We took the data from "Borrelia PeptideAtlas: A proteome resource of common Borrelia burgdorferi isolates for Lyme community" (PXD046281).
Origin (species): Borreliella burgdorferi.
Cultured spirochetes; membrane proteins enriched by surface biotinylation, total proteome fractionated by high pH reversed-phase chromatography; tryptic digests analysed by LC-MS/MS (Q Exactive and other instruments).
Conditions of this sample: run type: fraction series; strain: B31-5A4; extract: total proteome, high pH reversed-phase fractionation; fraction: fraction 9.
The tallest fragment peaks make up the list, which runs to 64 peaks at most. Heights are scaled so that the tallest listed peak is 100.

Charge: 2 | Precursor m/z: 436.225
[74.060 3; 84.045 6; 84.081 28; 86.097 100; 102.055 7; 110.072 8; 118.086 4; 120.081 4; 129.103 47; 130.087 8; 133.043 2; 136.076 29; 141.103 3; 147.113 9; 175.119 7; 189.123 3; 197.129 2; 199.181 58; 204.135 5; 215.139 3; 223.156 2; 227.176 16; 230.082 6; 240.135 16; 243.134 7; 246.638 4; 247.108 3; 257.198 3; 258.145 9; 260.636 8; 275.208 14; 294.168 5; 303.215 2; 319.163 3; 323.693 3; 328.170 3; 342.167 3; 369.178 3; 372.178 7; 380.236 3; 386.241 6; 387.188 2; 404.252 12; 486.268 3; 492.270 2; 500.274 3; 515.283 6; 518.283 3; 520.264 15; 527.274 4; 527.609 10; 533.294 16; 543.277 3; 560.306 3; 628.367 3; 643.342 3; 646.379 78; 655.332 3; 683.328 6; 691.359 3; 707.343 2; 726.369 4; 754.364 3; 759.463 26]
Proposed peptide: [Glu->pyro-Glu]-ENIEEKK, 90%
Modifications: cyclisation to pyroglutamate on the N-terminus
Bond coverage: 5 of 6
Neutral mass: 870.435 Da
Residues whose order the peaks leave open: E1-N2
Marked peaks: a(1) (84.05), Imm-K-NH3 (84.08), Imm-L/I (86.10), Imm-E (102.06), y(1)-H2O (129.10), y(1)-NH3 (130.09), y(1) (147.11), internal IE-CO (215.14), internal IE (243.13), y(2)-H2O (257.20), y(4)-H2O++ (258.15), y(2) (275.21), y(5)++ (323.69), internal EEK-H2O (369.18), internal IEE (372.18), y(3)-H2O (386.24), internal EEK (387.19), y(3) (404.25), internal IEEK (500.27), y(4)-H2O (515.28), y(4) (533.29), y(5)-H2O (628.37), y(5) (646.38), b(6)-H2O (707.34)